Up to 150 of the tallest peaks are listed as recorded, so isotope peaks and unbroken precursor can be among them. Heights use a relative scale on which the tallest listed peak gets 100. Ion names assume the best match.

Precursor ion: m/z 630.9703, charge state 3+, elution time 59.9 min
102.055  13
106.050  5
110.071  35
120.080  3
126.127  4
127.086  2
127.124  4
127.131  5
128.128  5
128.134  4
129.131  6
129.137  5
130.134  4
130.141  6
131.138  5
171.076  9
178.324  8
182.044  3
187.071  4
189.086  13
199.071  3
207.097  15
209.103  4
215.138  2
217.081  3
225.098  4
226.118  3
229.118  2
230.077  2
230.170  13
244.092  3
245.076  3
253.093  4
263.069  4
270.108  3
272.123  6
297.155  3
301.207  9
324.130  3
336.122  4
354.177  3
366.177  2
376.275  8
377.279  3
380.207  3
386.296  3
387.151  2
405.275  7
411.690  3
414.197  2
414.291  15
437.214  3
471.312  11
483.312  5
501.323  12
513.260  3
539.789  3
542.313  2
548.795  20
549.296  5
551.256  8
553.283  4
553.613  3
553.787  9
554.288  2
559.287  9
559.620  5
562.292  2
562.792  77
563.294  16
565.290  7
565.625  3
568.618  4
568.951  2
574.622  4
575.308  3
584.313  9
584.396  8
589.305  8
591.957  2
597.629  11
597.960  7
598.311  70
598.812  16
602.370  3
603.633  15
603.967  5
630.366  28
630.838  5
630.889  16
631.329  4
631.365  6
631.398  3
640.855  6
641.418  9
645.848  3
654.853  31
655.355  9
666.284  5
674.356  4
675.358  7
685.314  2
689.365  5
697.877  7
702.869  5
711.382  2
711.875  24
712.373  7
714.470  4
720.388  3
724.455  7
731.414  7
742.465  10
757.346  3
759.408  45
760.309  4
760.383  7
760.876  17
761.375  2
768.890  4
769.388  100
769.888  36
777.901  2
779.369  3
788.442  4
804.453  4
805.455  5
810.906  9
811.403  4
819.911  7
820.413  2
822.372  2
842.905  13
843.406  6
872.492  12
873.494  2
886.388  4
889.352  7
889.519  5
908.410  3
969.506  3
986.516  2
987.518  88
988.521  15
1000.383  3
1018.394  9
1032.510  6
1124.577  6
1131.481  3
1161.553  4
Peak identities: 106.050 y1 +S, 207.097 y2 +T, 301.207 b1 +(tmt)-A, 414.291 b2 +I, 501.323 b3 +S, 759.408 b5 +EE, 872.492 b6 +L, 987.518 b7 +D, 1124.577 b8 +H, 562.792 b8^2, 598.311 b9^2 +A, 654.853 b10^2 +L, 711.875 b11^2 +N, 769.388 b12^2 +D, 842.905 b13^2 +M(ox), 189.086 y2-H2O, 336.122 y3-H2O, 483.312 b3-H2O, 969.506 b7-H2O, 553.787 b8-H2O^2, 589.305 b9-H2O^2, 645.848 b10-H2O^2, 702.869 b11-H2O^2, 760.383 b12-H2O^2, 760.876 b12-NH3^2, 386.296 a2, 731.414 a5, 199.071 int(SE-H2O), 209.103 int(HA), 217.081 int(SE), 225.098 int(DH-CO), 229.118 int(LD), 230.077 int(ND), 253.093 int(DH), 263.069 int(DM(ox)), 324.130 int(DHA), 366.177 int(LDH), 414.197 int(ALND), 437.214 int(LDHA), 102.055 Imm-E, 110.071 Imm-H, 230.170 intact tag, 126.127 reporter ion, 127.124 reporter ion, 127.131 reporter ion, 128.128 reporter ion, 128.134 reporter ion, 129.131 reporter ion, 129.137 reporter ion, 130.134 reporter ion, 130.141 reporter ion, 131.138 reporter ion, 554.288 b8-H2O^2 13C, 563.294 b8^2 13C, 598.812 b9^2 13C, 655.355 b10^2 13C, 712.373 b11^2 13C, 761.375 b12-NH3^2 13C, 769.888 b12^2 13C, 843.406 b13^2 13C, 873.494 b6 13C, 988.521 b7 13C
Proposed peptides:
  (tmt)-AISEELDHALNDM(ox)TS, probability 0.99
Theoretical neutral mass: 1889.8880 Da | Intensity explained: 65% | Bonds covered: 13 of 14 | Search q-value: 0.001 | Protein match: Tropomyosin alpha-1 chain (Tpm1, P58771) | Protein positions: 269-283 | Organism: Mus musculus | Cleavage: one end was not made by the enzyme | Order not fixed by the main ion series: none

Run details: Source organism: Mus musculus. Sample conditions: strain: C57BL/6J; material: quadriceps muscle; extract: TiO2 phosphopeptide enrichment (acetyl-lysine flow-through); sex: female; mixed groups: young, aged, aged + Corylin, pooled reference. Enzyme: trypsin. Tandem mass spectra were obtained on Orbitrap Fusion Lumos.